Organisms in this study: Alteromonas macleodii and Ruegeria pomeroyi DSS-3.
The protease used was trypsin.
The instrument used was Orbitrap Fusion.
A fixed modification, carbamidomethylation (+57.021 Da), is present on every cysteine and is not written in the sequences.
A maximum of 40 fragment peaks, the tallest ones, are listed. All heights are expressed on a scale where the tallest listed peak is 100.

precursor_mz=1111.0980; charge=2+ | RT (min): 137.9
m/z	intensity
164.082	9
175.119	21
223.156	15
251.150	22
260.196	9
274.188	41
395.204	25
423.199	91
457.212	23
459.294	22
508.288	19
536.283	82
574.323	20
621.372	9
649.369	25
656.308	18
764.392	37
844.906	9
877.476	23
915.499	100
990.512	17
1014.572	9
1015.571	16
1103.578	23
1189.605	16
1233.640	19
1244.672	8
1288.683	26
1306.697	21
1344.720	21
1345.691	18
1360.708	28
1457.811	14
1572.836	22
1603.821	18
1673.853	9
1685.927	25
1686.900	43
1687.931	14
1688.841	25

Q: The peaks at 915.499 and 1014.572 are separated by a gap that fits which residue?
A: Difference 99.073, in line with valine (V) (residue mass 99.068).

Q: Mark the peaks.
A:
| m/z | ion |
|---|---|
| 260.196 | y2 +LK |
| 459.294 | y4 +QA |
| 574.323 | y5 +D |
| 915.499 | y8 +PML |
| 1014.572 | y9 +V |
| 1344.720 | y12 +TQT |
| 1457.811 | y13 +L |
| 1572.836 | y14 +D |
| 1685.927 | y15 +L |
| 423.199 | b4 |
| 536.283 | b5 +I |
| 649.369 | b6 +L |
| 764.392 | b7 +D |
| 877.476 | b8 +L |
| 1306.697 | b12 |
| 1189.605 | b11-H2O |
| 1288.683 | b12-H2O |
| 395.204 | a4 |
| 508.288 | a5 |
| 621.372 | a6 |
| 223.156 | internal IH-CO |
| 251.150 | internal IH |
| 457.212 | internal PMLD |
| 656.308 | internal PMLDQA |

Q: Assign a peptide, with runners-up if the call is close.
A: N(+0.98)GIHILDLTQTVPMLDQALK
Conf.: 95%
Next best: none

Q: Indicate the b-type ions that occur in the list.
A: b4, b5, b6, b7, b8 and b12.

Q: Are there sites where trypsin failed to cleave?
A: Zero missed sites.

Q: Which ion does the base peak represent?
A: m/z 915.499 represents y8, namely the last 8 residues (PMLDQALK), charge 1+.

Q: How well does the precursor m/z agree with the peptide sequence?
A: The m/z calculates to 1111.0985, so the error is -0.4 ppm.